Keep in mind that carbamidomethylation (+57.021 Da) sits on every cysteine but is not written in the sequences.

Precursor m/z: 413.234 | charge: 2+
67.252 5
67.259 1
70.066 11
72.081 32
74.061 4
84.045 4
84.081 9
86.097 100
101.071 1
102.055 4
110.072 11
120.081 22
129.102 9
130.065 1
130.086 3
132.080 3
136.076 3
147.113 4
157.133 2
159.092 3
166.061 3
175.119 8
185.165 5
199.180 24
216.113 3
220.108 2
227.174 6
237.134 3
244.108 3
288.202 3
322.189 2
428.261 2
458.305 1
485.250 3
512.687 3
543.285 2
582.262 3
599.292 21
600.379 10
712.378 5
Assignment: LLHASER, probability 80%
Annotation: y1 175.119 | y5 599.292 | y6 712.378 | b2 227.174 | y5-NH3 582.262 | a2 199.180 | LHA internal 322.189 | E-H2O immonium 84.045 | L/I immonium 86.097 | E immonium 102.055 | H immonium 110.072

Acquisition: Organism(s): Toxoplasma gondii GT1. Enzymatic digestion was performed using trypsin. Data were collected on Q Exactive Plus.